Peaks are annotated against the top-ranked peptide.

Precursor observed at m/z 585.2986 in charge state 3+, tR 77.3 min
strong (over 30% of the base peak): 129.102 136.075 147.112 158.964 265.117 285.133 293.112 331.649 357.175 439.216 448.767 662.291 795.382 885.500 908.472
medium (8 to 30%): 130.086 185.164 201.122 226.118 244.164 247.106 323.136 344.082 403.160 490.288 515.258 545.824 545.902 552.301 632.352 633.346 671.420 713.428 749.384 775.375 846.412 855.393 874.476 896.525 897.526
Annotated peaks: {"129.102": "y(1)-H2O", "136.075": "immonium Y", "331.649": "b(6)++", "795.382": "y(6)", "147.112": "y(1)", "908.472": "y(7)", "439.216": "y(3)", "662.291": "b(6)", "357.175": "internal-INE", "515.258": "b(5)", "775.375": "b(7)", "846.412": "b(8)", "323.136": "b(6)-NH3++", "130.086": "y(1)-NH3", "552.301": "y(4)"}
Putative peptide: KSNGQM[Oxidation]LAINEIYEK [near certain]
PTMs: oxidation on M6
Molecular formula: C75H124N20O26S
Calculated monoisotopic mass: 1752.8716 Da
Precursor mass error: +1.3 ppm
Explained intensity: 48%
Backbone bonds with an ion: 8 of 14
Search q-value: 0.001
Precursor neutral mass: 1752.874 Da
Residues the ladder does not order: K1-Q5, N10-E11, Y13-E14

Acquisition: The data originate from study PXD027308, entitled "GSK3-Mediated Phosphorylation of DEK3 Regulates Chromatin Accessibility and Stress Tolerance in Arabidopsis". Species: Arabidopsis thaliana. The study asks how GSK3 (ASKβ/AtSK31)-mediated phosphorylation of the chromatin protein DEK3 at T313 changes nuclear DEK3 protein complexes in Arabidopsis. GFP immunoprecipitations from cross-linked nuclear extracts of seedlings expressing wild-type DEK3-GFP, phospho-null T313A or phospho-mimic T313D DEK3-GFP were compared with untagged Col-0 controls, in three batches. Sample details: material: seedling nuclei; time: 10 days old; genotype: DEK3-GFP wild type; treatment: GFP immunoprecipitation; extract: anti-GFP pull-down of cross-linked nuclear extract. Cleaved with trypsin. Instrument and fragmentation method: Q Exactive, HCD.